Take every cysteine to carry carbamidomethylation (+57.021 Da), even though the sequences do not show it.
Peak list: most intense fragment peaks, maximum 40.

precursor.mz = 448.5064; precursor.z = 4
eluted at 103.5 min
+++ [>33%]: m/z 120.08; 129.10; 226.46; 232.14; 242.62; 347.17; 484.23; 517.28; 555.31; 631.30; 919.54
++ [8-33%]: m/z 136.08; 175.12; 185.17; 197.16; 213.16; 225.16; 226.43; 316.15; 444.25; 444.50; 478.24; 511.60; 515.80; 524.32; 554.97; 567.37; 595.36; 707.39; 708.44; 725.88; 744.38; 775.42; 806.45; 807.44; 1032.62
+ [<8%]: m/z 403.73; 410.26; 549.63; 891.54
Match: KIVIRPEPNLFHDGR - very high, 99%
Modifications: none | Formula: C81H131N25O21 | Monoisotopic mass: 1789.9951 Da | Share of listed intensity explained: 67% | Bond coverage: 10 of 14 | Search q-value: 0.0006 | From protein: Laminin subunit alpha-2 (LAMA2, P24043) | Position in protein: 2608-2622 | Species: Homo sapiens | Order not shown by the fragments: I4-E7, P8-N9
Ions assigned:
Imm-F	120.08
y4+	484.23
y2+	232.14
y5+	631.30
y4++	242.62
y13+++	517.28
y3+	347.17
y14+++ isotope	555.31
parent-NH3++++ isotope	444.50
y14+++	554.97
y12++	725.88
parent-NH3++++	444.25
internal-IV-CO	185.17
y5++	316.15
y13++	775.42
b9-NH3++	515.80
b9++	524.32
y8++	478.24
internal-IV	213.16
y1+	175.12
b2-NH3+	225.16
y6+	744.38
b7-NH3++	410.26

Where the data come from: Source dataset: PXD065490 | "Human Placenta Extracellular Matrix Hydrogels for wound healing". This sample is of Homo sapiens origin. Experimental condition: material: decellularized placental extracellular matrix. Digestion of the proteins employed trypsin. The spectra were recorded on Orbitrap Exploris 480.